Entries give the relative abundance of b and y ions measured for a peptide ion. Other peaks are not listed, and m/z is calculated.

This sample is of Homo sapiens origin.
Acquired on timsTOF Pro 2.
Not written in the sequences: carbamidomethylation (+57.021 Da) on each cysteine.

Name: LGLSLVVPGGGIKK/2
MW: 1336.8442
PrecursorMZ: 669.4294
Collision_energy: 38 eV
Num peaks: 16
284.197 196 b3
371.229 269 b4
445.313 508 y4
484.313 282 b5
559.356 338 y6
583.381 406 b6
656.409 999 y7
682.450 212 b7
755.477 830 y8
836.524 153 b9
854.546 325 y9
967.630 510 y10
1054.662 260 y11
1063.651 252 b12
1167.746 199 y12
1224.767 137 y13

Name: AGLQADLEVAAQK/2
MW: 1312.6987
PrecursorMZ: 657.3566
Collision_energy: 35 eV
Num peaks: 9
370.208 477 b4
417.246 677 y4
441.246 851 b5
645.357 561 y6
758.441 541 y7
798.399 741 b8
873.468 683 y8
944.505 999 y9
1072.563 702 y10

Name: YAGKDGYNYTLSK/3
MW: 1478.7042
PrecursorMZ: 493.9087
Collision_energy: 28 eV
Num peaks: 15
347.229 592 y3
448.277 565 y4
535.251 520 b5
592.273 336 b6
594.798 415 y10²⁺
611.340 618 y5
623.309 592 y11²⁺
623.791 468 b11²⁺
658.828 999 y12²⁺
725.383 543 y6
755.336 411 b7
869.379 400 b8
888.446 381 y7
945.468 302 y8
1060.495 241 y9

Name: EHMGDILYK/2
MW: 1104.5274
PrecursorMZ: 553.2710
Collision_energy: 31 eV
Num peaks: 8
310.176 836 y2
423.260 999 y3
536.344 625 y4
683.282 245 b6
708.393 557 y6
796.366 734 b7
839.433 945 y7
976.492 503 y8

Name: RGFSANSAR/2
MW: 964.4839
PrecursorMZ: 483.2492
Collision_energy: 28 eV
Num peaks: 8
361.198 412 b3
519.267 283 b5
605.300 999 y6
633.310 225 b6
720.342 165 b7
752.369 233 y7
791.379 246 b8
809.390 307 y8